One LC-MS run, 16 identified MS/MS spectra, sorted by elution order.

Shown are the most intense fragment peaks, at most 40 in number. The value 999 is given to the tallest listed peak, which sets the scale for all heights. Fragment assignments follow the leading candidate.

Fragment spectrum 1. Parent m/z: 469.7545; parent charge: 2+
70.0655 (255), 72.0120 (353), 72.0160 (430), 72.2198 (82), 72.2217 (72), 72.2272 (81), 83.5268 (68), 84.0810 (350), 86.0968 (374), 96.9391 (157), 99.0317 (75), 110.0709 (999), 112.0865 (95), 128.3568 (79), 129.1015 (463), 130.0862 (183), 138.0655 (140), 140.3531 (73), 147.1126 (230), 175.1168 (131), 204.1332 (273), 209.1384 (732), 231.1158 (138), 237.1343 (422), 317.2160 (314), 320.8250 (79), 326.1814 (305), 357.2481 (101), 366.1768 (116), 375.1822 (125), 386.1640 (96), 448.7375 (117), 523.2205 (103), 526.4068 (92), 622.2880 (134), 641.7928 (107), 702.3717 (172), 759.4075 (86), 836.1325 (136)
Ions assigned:
y1 147.1126
y2 204.1332
y3 317.2160
y8 702.3717
b2 237.1343
b7 622.2880
y1-H2O 129.1015
y1-NH3 130.0862
a2 209.1384
imm. K-NH3 84.0810
imm. L/I 86.0968
imm. H 110.0709
Top hit: HVAGDAALGK
P(correct): 0.90
PTMs: none
Chemical formula: C40H67N13O13
Explained intensity: 56%
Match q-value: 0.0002
Measured neutral mass: 937.494 Da

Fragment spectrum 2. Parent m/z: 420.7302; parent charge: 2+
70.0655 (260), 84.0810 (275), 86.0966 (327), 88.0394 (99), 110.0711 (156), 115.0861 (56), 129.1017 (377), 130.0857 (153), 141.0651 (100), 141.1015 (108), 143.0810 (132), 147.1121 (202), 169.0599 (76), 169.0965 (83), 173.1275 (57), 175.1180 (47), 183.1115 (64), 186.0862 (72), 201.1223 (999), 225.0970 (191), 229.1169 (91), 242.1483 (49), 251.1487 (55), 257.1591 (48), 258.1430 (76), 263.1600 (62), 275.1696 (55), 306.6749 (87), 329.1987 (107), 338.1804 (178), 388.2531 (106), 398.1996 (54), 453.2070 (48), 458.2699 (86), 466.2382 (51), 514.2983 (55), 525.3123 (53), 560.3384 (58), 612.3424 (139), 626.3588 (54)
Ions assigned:
y1 147.1121
y2 275.1696
y3 388.2531
y4 525.3123
y4++ 263.1600
y5 612.3424
y5++ 306.6749
b2 229.1169
b4 453.2070
y1-H2O 129.1017
y1-NH3 130.0857
y2-H2O 257.1591
y2-NH3 258.1430
a1 88.0394
a2 201.1223
int. SH 225.0970
int. LQ 242.1483
int. HL 251.1487
int. LSH 338.1804
int. SHLQ 466.2382
imm. K-NH3 84.0810
imm. L/I 86.0966
imm. H 110.0711
Top hit: DLSHLQK
P(correct): 0.99
PTMs: none
Chemical formula: C36H61N11O12
Explained intensity: 73%
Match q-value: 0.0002
Measured neutral mass: 839.446 Da

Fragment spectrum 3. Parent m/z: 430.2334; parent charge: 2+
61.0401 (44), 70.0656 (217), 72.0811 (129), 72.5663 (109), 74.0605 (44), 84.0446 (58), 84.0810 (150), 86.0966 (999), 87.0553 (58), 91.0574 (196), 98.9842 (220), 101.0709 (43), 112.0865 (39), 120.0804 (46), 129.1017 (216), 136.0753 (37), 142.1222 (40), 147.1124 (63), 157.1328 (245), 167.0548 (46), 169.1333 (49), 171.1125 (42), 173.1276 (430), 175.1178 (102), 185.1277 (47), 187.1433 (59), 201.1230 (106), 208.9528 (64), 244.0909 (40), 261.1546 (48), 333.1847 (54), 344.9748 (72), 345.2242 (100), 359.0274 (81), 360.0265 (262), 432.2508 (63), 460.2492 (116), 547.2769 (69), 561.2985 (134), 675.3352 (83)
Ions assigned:
y1 175.1178
y3 333.1847
y4 432.2508
y5 561.2985
y6 675.3352
b2 185.1277
a2 157.1328
imm. V 72.0811
imm. T 74.0605
imm. E-H2O 84.0446
imm. L/I 86.0966
imm. N 87.0553
imm. R-NH3 112.0865
Top hit: AINEVTGR
P(correct): 0.99
PTMs: none
Chemical formula: C35H62N12O13
Explained intensity: 41%
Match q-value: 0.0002
Measured neutral mass: 858.452 Da

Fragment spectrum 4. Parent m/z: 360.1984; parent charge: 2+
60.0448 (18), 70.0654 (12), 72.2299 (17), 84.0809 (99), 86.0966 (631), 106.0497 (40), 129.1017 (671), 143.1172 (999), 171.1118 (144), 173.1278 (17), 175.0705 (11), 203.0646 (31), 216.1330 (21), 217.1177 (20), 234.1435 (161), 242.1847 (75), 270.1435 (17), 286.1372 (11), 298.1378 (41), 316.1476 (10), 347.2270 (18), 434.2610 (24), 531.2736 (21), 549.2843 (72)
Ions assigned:
y1 106.0497
y2 234.1435
y3 347.2270
y4 434.2610
y5 549.2843
b2 171.1118
b3 286.1372
y2-H2O 216.1330
y2-NH3 217.1177
y5-H2O 531.2736
a2 143.1172
int. DS-CO 175.0705
int. DS 203.0646
int. LK 242.1847
int. LDS-H2O 298.1378
int. LDS 316.1476
imm. S 60.0448
imm. K-NH3 84.0809
imm. L/I 86.0966
Top hit: GLDSLKS
P(correct): 0.99
PTMs: none
Chemical formula: C30H54N8O12
Explained intensity: 77%
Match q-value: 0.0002
Measured neutral mass: 718.382 Da

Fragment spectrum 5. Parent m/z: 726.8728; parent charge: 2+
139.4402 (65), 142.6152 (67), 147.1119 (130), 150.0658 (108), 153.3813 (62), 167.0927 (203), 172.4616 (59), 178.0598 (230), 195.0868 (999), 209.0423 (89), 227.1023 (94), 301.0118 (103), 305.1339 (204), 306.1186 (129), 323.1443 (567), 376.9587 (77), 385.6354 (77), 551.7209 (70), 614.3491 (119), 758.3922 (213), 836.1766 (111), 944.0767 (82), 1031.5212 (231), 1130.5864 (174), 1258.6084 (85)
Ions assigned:
y1 147.1119
y6 614.3491
y8 758.3922
y11 1031.5212
y12 1130.5864
b2 195.0868
b3 323.1443
b3-H2O 305.1339
b3-NH3 306.1186
a2 167.0927
int. PE 227.1023
Top hit: GHQVTTAGSGPEALK
P(correct): 0.90
PTMs: none
Chemical formula: C61H101N19O22
Explained intensity: 70%
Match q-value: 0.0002
Measured neutral mass: 1451.731 Da

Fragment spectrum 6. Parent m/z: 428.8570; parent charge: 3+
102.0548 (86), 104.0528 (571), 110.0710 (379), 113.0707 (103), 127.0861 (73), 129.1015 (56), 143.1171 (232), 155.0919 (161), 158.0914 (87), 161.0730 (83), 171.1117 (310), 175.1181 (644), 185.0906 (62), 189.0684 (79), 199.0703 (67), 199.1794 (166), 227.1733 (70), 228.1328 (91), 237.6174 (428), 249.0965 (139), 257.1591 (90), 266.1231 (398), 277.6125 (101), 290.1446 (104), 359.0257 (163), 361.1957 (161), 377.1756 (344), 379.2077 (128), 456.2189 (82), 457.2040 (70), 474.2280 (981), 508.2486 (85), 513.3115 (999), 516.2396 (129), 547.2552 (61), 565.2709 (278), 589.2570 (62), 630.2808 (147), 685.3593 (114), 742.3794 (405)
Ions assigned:
y1 175.1181
y2 290.1446
y3 377.1756
y4 474.2280
y4++ 237.6174
y5 589.2570
b2 266.1231
b3 379.2077
b4 508.2486
b5 565.2709
y1-NH3 158.0914
y4-H2O 456.2189
y4-NH3 457.2040
b2-NH3 249.0965
b3-H2O 361.1957
b5-H2O 547.2552
int. GM-CO 161.0730
int. PS 185.0906
int. GM 189.0684
imm. E 102.0548
imm. M 104.0528
imm. H 110.0710
Top hit: HQLEGMDPSDR
P(correct): 0.99
PTMs: none
Chemical formula: C51H81N17O20S
Explained intensity: 60%
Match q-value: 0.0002
Measured neutral mass: 1283.549 Da
Looks chimeric with: LGGDPIQR, 2+, precursor 428.24. Ions: b2 171.1117, b3 228.1328, y4 513.3115, y6 685.3593, y7 742.3794

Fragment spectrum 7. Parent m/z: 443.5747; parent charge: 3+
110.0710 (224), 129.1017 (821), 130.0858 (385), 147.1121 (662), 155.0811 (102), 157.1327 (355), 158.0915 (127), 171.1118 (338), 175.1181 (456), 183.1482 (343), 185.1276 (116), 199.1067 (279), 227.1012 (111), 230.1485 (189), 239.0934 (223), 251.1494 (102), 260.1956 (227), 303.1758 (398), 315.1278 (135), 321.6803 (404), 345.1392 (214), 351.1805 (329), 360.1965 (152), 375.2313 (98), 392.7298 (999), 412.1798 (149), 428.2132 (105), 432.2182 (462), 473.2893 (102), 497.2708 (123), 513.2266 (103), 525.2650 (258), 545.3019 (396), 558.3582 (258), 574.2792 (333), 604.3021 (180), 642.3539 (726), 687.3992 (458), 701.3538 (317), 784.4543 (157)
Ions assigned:
y1 175.1181
y2 303.1758
y3 432.2182
y4 545.3019
y5 642.3539
y5++ 321.6803
b2 230.1485
b6 574.2792
y1-NH3 158.0915
int. TGAD 345.1392
Top hit: TKTGADIPIEQR
P(correct): 0.99
PTMs: none
Chemical formula: C56H97N17O20
Explained intensity: 31%
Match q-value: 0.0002
Measured neutral mass: 1327.702 Da
Looks chimeric with: TPEANIIK, 2+, precursor 443.25. Ions: y1 147.1121, b2 199.1067, y2 260.1956, b5 513.2266, y5 558.3582, y6 687.3992, y7 784.4543

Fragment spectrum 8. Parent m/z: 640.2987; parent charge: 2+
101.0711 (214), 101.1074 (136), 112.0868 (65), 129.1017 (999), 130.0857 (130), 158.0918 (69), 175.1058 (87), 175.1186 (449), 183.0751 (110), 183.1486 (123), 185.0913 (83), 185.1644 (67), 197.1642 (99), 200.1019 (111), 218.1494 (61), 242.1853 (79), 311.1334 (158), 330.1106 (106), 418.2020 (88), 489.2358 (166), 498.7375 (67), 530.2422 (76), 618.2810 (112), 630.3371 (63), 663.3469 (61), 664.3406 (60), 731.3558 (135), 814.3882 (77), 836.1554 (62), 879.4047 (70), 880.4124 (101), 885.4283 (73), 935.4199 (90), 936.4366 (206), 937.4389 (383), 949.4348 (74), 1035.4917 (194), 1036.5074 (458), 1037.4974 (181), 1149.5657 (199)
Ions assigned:
y1 175.1186
y4 418.2020
y5 489.2358
y6 618.2810
y7 731.3558
y9 949.4348
y1-NH3 158.0918
y10-H2O++ 530.2422
b2-H2O 185.0913
a2 175.1058
int. AGA 200.1019
imm. Q 101.0711
imm. R-NH3 112.0868
Top hit: TTQAM[Oxidation]LEAGADR
P(correct): 0.99
PTMs: oxidation on M5
Chemical formula: C50H86N16O21S
Explained intensity: 28%
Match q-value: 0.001
Measured neutral mass: 1278.583 Da

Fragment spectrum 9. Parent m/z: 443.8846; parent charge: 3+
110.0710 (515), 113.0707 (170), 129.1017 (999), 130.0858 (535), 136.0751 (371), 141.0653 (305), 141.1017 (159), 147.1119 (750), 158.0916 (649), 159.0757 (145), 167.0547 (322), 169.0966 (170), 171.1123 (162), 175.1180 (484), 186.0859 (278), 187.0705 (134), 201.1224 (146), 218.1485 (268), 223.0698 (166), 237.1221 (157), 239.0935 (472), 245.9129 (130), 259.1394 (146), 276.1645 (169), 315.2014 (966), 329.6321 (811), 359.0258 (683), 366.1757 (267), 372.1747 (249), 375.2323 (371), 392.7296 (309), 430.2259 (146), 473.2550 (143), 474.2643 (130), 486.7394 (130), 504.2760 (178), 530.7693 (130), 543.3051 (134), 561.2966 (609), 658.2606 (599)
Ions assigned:
y1 147.1119
y2 218.1485
y3 315.2014
y4 430.2259
y5 543.3051
y8++ 486.7394
b2 186.0859
y1-H2O 129.1017
y1-NH3 130.0858
y2-NH3 201.1224
a2 158.0916
int. HID 366.1757
imm. H 110.0710
imm. Y 136.0751
Top hit: NAATYEHIDPAK
P(correct): 0.99
PTMs: none
Chemical formula: C58H88N16O20
Explained intensity: 45%
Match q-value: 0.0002
Measured neutral mass: 1328.632 Da

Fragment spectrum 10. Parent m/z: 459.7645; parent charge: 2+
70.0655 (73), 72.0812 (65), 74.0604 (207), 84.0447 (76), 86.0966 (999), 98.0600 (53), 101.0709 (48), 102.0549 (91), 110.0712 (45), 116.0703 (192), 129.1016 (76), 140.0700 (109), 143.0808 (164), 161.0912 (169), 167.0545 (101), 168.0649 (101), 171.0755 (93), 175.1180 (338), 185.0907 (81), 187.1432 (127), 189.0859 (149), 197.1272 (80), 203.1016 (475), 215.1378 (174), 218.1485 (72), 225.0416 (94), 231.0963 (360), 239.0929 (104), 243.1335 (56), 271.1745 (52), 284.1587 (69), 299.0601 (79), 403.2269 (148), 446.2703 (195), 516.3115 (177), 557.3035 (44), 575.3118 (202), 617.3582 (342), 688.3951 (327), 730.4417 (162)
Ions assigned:
y1 175.1180
y3 403.2269
y4 516.3115
y5 617.3582
y6 730.4417
b2 189.0859
b2-H2O 171.0755
b3-H2O 284.1587
a2 161.0912
int. TL-CO 187.1432
int. TL-H2O 197.1272
int. TL 215.1378
imm. V 72.0812
imm. T 74.0604
imm. E-H2O 84.0447
imm. L/I 86.0966
imm. E 102.0549
Top hit: STLTIVER
P(correct): 0.99
PTMs: none
Chemical formula: C39H71N11O14
Explained intensity: 53%
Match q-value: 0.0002
Measured neutral mass: 917.514 Da

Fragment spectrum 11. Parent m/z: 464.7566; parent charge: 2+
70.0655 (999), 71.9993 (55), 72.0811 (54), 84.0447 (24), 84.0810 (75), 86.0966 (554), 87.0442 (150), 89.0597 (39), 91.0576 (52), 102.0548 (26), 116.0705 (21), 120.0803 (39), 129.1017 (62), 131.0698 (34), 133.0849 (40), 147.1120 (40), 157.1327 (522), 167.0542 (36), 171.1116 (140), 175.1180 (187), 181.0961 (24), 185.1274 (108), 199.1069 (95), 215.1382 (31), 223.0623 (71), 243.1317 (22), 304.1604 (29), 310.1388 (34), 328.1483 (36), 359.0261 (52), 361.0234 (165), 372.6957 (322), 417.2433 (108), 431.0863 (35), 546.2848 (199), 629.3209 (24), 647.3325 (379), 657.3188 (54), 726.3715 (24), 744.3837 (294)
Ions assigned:
y1 175.1180
y2 304.1604
y3 417.2433
y4 546.2848
y5 647.3325
y6 744.3837
y6++ 372.6957
b2 185.1274
y5-H2O 629.3209
y6-H2O 726.3715
a2 157.1327
int. PT-CO 171.1116
int. PT-H2O 181.0961
int. PT 199.1069
int. EL-CO 215.1382
int. EL 243.1317
int. PTE-H2O 310.1388
int. PTE 328.1483
imm. P 70.0655
imm. E-H2O 84.0447
imm. L/I 86.0966
imm. E 102.0548
Top hit: ALPTELER
P(correct): 0.99
PTMs: none
Chemical formula: C40H69N11O14
Explained intensity: 80%
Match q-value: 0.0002
Measured neutral mass: 927.499 Da

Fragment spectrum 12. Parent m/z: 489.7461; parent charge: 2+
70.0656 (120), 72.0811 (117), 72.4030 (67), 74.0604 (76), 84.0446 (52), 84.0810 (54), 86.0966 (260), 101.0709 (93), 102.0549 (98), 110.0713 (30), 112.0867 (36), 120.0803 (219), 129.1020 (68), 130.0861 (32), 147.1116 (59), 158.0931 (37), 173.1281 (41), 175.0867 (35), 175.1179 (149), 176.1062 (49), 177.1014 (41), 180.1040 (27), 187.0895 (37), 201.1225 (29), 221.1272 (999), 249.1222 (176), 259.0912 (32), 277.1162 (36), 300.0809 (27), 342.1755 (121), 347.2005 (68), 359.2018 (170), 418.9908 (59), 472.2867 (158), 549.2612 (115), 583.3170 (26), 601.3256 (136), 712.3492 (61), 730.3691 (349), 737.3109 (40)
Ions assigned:
y1 175.1179
y3 359.2018
y4 472.2867
y5 601.3256
y6 730.3691
b2 249.1222
y1-NH3 158.0931
y3-NH3 342.1755
y5-H2O 583.3170
a1 74.0604
a2 221.1272
int. EE 259.0912
int. FE 277.1162
imm. P 70.0656
imm. E-H2O 84.0446
imm. L/I 86.0966
imm. E 102.0549
imm. R-NH3 112.0867
imm. F 120.0803
Top hit: TFEELPSR
P(correct): 0.99
PTMs: none
Chemical formula: C43H67N11O15
Explained intensity: 74%
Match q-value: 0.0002
Measured neutral mass: 977.478 Da

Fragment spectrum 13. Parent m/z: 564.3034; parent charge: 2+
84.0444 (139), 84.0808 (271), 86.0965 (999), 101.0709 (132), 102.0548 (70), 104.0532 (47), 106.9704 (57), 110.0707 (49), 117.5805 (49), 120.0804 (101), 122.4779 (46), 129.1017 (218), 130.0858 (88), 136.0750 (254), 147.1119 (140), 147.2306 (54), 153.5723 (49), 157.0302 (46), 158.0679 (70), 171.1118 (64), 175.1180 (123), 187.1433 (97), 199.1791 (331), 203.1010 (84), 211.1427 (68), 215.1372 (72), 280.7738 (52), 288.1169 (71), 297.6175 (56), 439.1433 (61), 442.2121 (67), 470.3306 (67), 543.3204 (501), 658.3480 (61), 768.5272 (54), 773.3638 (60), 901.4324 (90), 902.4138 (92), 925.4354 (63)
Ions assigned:
y1 175.1180
y5 543.3204
y6 658.3480
y8 901.4324
y8-H2O++ 442.2121
a2 199.1791
imm. Q-NH3 84.0444
imm. L/I 86.0965
imm. Q 101.0709
Top hit: LLQDDPALSR
P(correct): 0.99
PTMs: none
Chemical formula: C48H82N14O17
Explained intensity: 49%
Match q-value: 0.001
Measured neutral mass: 1126.592 Da

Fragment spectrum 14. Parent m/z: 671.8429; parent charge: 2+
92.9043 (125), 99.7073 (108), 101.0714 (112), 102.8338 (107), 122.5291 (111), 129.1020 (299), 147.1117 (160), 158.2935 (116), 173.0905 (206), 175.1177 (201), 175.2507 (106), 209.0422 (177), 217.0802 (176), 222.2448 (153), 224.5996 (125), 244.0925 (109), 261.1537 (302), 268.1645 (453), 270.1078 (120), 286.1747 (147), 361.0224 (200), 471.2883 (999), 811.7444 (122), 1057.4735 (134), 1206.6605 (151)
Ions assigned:
y1 147.1117
y2 261.1537
y4 471.2883
b2 173.0905
b3 286.1747
y1-H2O 129.1020
b3-H2O 268.1645
int. AGD 244.0925
Top hit: ATIAGDDDIPINK
P(correct): 0.90
PTMs: none
Chemical formula: C57H95N15O22
Explained intensity: 53%
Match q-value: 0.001
Measured neutral mass: 1341.671 Da

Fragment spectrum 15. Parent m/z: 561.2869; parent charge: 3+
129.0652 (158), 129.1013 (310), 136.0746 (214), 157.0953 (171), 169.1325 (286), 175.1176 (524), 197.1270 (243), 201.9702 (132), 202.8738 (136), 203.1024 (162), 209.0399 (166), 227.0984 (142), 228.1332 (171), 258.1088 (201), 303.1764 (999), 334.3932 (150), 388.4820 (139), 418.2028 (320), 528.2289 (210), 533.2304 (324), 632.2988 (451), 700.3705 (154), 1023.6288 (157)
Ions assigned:
y1 175.1176
y2 303.1764
y3 418.2028
y4 533.2304
y5 632.2988
int. PV-CO 169.1325
int. PV 197.1270
int. LN 228.1332
int. QE 258.1088
Top hit: AAQEQPVLNVVDDQR
P(correct): 0.90
PTMs: none
Chemical formula: C70H116N22O26
Explained intensity: 59%
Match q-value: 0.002
Measured neutral mass: 1680.839 Da

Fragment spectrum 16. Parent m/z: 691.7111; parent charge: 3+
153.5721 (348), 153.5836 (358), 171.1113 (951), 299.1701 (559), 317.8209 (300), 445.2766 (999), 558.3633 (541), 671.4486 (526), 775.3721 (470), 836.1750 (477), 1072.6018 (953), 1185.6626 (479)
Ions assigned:
y4 445.2766
y5 558.3633
y6 671.4486
y10 1072.6018
y11 1185.6626
b2 171.1113
b8 775.3721
int. LGQ 299.1701
Top hit: VAASLDSMIIGESQILGQLK
P(correct): 0.90
PTMs: none
Chemical formula: C90H157N23O30S
Explained intensity: 79%
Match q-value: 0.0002
Measured neutral mass: 2072.111 Da

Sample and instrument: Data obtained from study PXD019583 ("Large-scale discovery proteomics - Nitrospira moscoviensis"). The sample comes from Nitrospira moscoviensis. The proteins were cleaved with trypsin. The measurements were made on Q Exactive.